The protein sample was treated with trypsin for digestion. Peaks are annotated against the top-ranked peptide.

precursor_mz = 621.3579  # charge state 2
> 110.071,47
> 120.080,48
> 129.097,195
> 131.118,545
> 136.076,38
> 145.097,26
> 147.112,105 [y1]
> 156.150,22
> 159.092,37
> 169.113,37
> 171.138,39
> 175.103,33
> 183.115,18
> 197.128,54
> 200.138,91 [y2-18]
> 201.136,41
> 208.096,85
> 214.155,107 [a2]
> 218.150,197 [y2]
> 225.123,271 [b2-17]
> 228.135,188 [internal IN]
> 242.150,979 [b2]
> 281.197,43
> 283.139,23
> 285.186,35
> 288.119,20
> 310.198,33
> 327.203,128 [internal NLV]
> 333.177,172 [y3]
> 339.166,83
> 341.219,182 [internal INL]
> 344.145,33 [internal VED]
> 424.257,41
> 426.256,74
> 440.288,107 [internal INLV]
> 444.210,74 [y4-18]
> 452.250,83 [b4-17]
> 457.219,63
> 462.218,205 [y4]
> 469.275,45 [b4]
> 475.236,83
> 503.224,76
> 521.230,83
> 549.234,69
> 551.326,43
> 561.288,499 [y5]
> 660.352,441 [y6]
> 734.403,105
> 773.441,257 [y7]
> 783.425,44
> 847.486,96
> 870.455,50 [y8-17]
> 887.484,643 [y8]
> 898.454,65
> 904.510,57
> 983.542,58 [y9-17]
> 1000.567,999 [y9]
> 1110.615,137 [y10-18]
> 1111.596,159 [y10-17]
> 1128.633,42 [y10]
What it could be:
1. LQINLVVEDAK [almost certain]
Chemical formula: C55H96N14O18
Error: -1.2 ppm
Explained intensity: 72%
Bonds covered: 10 of 10
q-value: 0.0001
Measured neutral mass: 1240.701 Da